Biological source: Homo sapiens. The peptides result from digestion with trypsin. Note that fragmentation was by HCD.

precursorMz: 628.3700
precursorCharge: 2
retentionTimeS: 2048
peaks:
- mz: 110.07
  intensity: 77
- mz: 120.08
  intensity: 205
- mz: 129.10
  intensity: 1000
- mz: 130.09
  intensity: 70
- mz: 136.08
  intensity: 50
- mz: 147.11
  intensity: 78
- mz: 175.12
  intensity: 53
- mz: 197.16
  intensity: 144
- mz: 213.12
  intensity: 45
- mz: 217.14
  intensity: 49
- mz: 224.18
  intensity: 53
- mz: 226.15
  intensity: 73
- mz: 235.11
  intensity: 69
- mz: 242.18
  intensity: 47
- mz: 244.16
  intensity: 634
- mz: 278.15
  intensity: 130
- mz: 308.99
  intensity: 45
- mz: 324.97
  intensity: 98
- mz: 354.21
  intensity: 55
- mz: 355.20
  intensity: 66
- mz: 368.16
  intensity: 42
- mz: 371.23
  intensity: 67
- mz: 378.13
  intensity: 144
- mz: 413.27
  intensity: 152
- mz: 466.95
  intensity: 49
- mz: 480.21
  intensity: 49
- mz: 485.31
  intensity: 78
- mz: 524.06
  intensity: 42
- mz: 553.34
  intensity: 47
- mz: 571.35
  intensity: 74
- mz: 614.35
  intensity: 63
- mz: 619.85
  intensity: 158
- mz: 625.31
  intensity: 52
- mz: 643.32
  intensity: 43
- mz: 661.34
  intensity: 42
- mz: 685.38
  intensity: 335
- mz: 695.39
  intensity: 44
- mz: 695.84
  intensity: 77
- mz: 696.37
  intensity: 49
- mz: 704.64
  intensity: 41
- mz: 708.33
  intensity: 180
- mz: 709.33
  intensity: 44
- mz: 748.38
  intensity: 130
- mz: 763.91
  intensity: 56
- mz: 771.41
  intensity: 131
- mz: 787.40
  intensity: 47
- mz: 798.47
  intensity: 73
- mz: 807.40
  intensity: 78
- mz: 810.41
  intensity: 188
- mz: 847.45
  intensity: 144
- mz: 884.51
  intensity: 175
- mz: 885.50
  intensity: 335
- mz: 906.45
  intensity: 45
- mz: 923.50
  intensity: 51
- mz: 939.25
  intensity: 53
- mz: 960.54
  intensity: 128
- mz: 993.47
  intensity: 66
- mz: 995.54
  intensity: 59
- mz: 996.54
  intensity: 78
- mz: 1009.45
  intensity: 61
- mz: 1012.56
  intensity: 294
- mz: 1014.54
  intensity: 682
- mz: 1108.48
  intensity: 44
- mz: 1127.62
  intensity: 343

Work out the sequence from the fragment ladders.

The precursor ion at m/z 628.3700 carries charge 2+, so its neutral mass is 1254.725 Da.

y series | from C-terminus | start H2O + H+ (19.018):
y1 147.11: +128.09 = K
y2 244.16: +97.05 = P
y4 485.31: +241.15 = tentatively L/I + Q, order unknown
y5 614.35: +129.04 = E
y6 685.38: +71.03 = A
y7 798.47: +113.09 = L/I
y8 885.50: +87.03 = S
y9 1014.54: +129.04 = E
y10 1127.62: +113.08 = L/I
From the final y ion to the full peptide (MH+): 128.11 = K

b ladder from the N-terminus, baseline proton = 1.007:
b2 242.18: +241.17 = tentatively K + L/I, order unknown
b3 371.23: +129.05 = E
b5 571.35: +200.12 = tentatively L/I + S, or T + V, order unknown
b? 884.51: +313.16 = an open gap
b? 1012.56: +128.05 = Q
How far from the last b ion to MH+ minus water? 225.16 = tentatively K + P, order unknown

From b 884.51, y 485.31 and the neutral mass: 113.08 = L/I

Spectrum assigned to KIESIAELQPK (calc. 1254.718 Da). Note that the steps do not separate L from I.

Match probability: 90%
Fragment annotation:
m/z 129.10: y1-H2O
m/z 130.09: y1-NH3
m/z 147.11: y1
m/z 224.18: b2-H2O
m/z 226.15: y2-H2O
m/z 242.18: b2
m/z 244.16: y2
m/z 354.21: y3-H2O
m/z 355.20: y3-NH3
m/z 371.23: b3
m/z 485.31: y4
m/z 553.34: b5-H2O
m/z 571.35: b5
m/z 614.35: y5
m/z 619.85: parent-NH3^2
m/z 685.38: y6
m/z 798.47: y7
m/z 884.51: b8
m/z 885.50: y8
m/z 995.54: b9-NH3
m/z 996.54: y9-H2O
m/z 1012.56: b9
m/z 1014.54: y9
m/z 1127.62: y10